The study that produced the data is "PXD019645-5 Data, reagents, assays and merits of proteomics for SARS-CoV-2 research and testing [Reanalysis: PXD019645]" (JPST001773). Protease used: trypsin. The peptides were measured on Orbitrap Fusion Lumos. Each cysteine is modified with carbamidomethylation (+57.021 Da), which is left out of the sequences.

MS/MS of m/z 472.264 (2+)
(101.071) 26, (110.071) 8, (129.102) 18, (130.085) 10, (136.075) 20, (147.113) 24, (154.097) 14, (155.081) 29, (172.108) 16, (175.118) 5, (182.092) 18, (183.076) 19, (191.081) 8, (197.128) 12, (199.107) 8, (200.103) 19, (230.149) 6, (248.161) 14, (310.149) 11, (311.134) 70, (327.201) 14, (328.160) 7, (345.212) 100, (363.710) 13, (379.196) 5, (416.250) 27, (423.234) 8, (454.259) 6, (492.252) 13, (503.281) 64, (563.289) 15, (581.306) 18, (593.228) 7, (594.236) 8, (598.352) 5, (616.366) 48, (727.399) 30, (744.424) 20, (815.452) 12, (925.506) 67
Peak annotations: 147.113 [y1 +K]; 248.161 [y2 +T]; 345.212 [y3 +P]; 416.250 [y4 +A]; 503.281 [y5 +S]; 616.366 [y6 +L]; 744.424 [y7 +Q]; 200.103 [b2 +QA]; 328.160 [b3 +Q]; 129.102 [y1-18]; 130.085 [y1-17]; 230.149 [y2-18]; 327.201 [y3-18]; 598.352 [y6-18]; 727.399 [y7-17]; 363.710 [y7-18^2+]; 182.092 [b2-18]; 183.076 [b2-17]; 310.149 [b3-18]; 311.134 [b3-17]; 423.234 [b4-18]; 581.306 [b6-18]; 101.071 [a1]; 172.108 [a2]; 199.107 [internal-PT]
Best match: QAQLSAPTK - firm
Mods: none
Molecular formula: C40H70N12O14
Backbone bonds with an ion: 7 of 8
Measured neutral mass: 942.513 Da